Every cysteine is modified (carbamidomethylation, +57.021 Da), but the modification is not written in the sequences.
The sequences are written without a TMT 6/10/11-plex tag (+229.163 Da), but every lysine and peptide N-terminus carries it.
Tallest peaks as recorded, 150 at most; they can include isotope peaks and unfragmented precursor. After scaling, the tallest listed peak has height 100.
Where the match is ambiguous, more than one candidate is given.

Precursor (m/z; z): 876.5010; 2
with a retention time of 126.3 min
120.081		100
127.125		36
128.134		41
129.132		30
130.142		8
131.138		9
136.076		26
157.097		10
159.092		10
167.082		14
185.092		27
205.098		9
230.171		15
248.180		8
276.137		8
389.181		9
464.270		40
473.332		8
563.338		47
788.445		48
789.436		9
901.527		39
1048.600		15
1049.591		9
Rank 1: FSVPAGIFIPSFGAL (85%)
Modifications: only the fixed ones; Precursor mass error: +0.8 ppm; Share of listed intensity explained: 86%; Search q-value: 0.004; Taxon: Felis catus; Observed mass: 1750.987 Da; Specificity: one end was not made by the enzyme
Peaks accounted for:
- 464.27: b2+
- 563.34: b3+
- 788.45: b6+
- 901.53: b7+
- 1048.60: b8+
- 157.10: int. PS-CO
- 167.08: int. PS-H2O
- 185.09: int. PS
- 205.10: int. FG
- 389.18: int. PSFG
- 120.08: Imm-F
- 230.17: whole tag
- 127.13: tag reporter
- 128.13: tag reporter
- 129.13: tag reporter
- 130.14: tag reporter
- 131.14: tag reporter

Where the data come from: This sample is of Felis catus origin. The study looks for serum protein biomarkers of feline primary cardiomyopathy with congestive heart failure. Serum from cats with cardiomyopathy and congestive heart failure, cats with asymptomatic cardiomyopathy and healthy cats was compared by TMT-based quantitative proteomics. Each run is a TMT sixplex pool of five samples plus a pooled internal standard. Recorded for this sample: material: serum. Digestion was done with trypsin. The instrument was Q Exactive.